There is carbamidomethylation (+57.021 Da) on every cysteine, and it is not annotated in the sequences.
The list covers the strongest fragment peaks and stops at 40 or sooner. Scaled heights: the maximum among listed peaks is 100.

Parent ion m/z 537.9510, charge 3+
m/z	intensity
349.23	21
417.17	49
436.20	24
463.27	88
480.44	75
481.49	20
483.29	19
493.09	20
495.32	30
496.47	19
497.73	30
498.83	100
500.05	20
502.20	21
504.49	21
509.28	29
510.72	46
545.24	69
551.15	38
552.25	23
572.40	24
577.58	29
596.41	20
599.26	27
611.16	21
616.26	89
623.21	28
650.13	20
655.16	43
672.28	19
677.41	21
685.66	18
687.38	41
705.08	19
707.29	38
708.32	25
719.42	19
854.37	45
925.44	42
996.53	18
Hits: {"LQLQLEEAAAQNQR": "99%"}
Chemical formula: C67H114N22O24
Theoretical neutral mass: 1610.8376 Da
Mass error: -4.0 ppm
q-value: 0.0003
Neutral mass: 1610.831 Da
Residues the ladder does not order: L1-Q4
Fragment assignments: 417.17 = y3; 463.27 = b8++; 483.29 = b4; 498.83 = b9++; 545.24 = y4; 596.41 = b5; 599.26 = y5-NH3; 616.26 = y5; 655.16 = b12++; 687.38 = y6; 719.42 = b13++; 854.37 = b7; 925.44 = b8; 996.53 = b9

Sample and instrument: The study's record names Mus musculus and Rattus norvegicus. Brain membranes solubilized in ComplexioLyte buffers, immunoprecipitated, run briefly on SDS-PAGE, silver-stained lanes cut into 2-3 sections, in-gel trypsin digestion; nanoLC C18 acetic acid/acetonitrile gradient, Orbitrap Elite positive mode, top-10 CID. Experimental condition: method: Orbitrap Elite, nanoLC-MS/MS, CID top-10, positive; genotype: wild type; treatment: affinity purification with anti-GluA1-4 antibody mix. Peptides were produced with trypsin as the protease. Precursor fragmentation: CID. Fragment masses are of low resolution, good to about 0.5 m/z.